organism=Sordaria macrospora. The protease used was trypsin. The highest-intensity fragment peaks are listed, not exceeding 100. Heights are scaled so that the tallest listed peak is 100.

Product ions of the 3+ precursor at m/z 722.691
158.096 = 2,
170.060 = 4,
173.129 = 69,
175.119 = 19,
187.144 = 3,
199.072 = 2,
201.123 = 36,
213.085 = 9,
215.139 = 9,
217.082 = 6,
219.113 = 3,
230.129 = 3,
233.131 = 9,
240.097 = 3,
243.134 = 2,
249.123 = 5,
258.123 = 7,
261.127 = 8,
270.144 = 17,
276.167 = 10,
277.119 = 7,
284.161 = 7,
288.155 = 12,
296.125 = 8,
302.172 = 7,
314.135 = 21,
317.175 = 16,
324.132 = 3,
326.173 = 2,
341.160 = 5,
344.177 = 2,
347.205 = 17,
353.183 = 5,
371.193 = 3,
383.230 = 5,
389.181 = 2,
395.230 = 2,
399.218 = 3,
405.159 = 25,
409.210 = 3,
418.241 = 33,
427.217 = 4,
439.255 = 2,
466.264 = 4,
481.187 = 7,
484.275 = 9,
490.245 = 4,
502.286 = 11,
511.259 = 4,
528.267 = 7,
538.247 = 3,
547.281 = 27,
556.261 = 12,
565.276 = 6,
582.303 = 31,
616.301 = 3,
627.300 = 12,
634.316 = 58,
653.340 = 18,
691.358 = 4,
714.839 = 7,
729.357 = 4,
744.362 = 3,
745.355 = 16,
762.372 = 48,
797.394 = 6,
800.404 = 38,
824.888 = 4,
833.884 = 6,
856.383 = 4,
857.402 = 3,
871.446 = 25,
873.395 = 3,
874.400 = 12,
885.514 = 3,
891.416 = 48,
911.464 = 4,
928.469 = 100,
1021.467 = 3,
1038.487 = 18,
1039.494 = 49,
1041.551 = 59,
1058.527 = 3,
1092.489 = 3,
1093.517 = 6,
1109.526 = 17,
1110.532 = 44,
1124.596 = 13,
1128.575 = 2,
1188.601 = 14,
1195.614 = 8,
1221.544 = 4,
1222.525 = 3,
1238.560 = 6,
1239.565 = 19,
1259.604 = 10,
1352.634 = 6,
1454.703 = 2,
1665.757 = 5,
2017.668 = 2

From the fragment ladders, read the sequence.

Since the precursor at m/z 722.691 has charge 3+, its neutral mass is 2165.051 Da.

y series, read from the C-terminus, beginning at water plus a proton (19.018):
y1 175.119: +156.101 = R
y2 276.167: +101.048 = T
y3 347.205: +71.038 = A
y4 418.241: +71.036 = A
y5 547.281: +129.040 = E
y6 634.316: +87.035 = S
y7 762.372: +128.056 = Q
y8 891.416: +129.044 = E
y9 1038.487: +147.071 = F
y10 1109.526: +71.039 = A
y11 1238.560: +129.034 = E
Spacing between the final y ion and MH+: 927.50 = an unresolved gap

b series, read from the N-terminus, beginning at a proton (1.007):
b2 201.123: +200.116 = a mass that would fit L/I + S, or T + V
b3 288.155: +87.032 = S
b5 502.286: +214.131 = a mass that would fit L/I + T
b ion 1128.575: +626.289 = an unresolved gap

The complement of y 1238.560 lies 426.22 from b 502.286: an unresolved gap

These steps get as far as [200.116]S[214.131][426.22]EAFEQSEAATR, leaving the gaps open.

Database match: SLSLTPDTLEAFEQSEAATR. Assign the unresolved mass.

SL accounts for the 200.116 gap (calc. 200.116).
LT accounts for the 214.131 gap (calc. 214.132).
PDTL accounts for the 426.22 gap (calc. 426.211).
Whole peptide: calculated 2165.049 Da, measured 2165.051.

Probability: 0.99
Assignments: y1 at 175.119; y2 at 276.167; y3 at 347.205; y4 at 418.241; y5 at 547.281; y6 at 634.316; y7 at 762.372; y8 at 891.416; y9 at 1038.487; y10 at 1109.526; y11 at 1238.560; b2 at 201.123; b3 at 288.155; b5 at 502.286; b11 at 1128.575; y6-H2O at 616.301; y7-H2O at 744.362; y7-NH3 at 745.355; y8-H2O at 873.395; y8-NH3 at 874.400; y9-NH3 at 1021.467; y10-NH3 at 1092.489; y11-NH3 at 1221.544; b3-H2O at 270.144; b4-H2O at 383.230; b5-H2O at 484.275; b8-H2O at 797.394; a2 at 173.129; internal-LT-CO at 187.144; internal-DT-H2O at 199.072; internal-PD at 213.085; internal-LT at 215.139; internal-DT at 217.082; internal-AF at 219.113; internal-LE at 243.134; internal-FE-CO at 249.123; internal-FE at 277.119; internal-SLT-H2O at 284.161; internal-TPD-H2O at 296.125; internal-SLT at 302.172; internal-TPD at 314.135; internal-LTPD at 427.217; internal-PDTLE at 556.261; internal-PDTLEA at 627.300